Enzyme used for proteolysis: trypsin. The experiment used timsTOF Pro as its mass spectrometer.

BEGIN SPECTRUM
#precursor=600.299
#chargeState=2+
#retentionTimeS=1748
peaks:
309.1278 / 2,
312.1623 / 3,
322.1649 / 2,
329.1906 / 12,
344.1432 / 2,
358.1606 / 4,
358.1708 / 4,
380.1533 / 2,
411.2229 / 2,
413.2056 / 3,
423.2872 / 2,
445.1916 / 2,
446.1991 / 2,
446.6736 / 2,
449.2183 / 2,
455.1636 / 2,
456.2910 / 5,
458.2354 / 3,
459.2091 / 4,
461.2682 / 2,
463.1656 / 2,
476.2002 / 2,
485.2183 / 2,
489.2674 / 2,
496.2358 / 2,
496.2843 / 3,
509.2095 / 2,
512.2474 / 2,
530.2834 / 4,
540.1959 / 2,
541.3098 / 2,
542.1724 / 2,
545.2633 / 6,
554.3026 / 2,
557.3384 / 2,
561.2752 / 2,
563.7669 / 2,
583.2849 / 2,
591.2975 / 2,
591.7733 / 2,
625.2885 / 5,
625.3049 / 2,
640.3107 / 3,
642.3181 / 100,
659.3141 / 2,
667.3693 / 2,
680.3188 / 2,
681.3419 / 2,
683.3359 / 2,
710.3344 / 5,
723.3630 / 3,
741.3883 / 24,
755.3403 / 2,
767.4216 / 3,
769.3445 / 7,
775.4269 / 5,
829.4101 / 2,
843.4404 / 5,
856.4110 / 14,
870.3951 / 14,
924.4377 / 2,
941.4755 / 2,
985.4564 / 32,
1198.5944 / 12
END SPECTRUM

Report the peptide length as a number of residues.
11 residues.

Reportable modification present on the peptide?
None to report.

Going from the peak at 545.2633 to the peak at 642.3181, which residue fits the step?
Measured gap 97.0548 versus residue mass 97.0528: a match to proline (P).

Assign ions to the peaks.
329.1906  y3 +PGR
458.2354  y4 +E
545.2633  y5 +S
642.3181  y6 +P
741.3883  y7 +V
856.4110  y8 +D
985.4564  y9 +E
459.2091  b4
312.1623  y3-NH3
625.2885  y6-NH3
591.2975  p-H2O 2+
344.1432  int. EDV
358.1606  int. LED

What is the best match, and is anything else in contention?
{"TLEDVPSEPGR": "firm, 99%"}

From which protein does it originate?
Integrin beta (EOD39_5818, A0A662YYB3, Acipenser ruthenus), residues 1328 to 1338; the same sequence is also encoded elsewhere (other genes: 8).

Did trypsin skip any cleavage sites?
Count: 0.

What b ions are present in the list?
b4.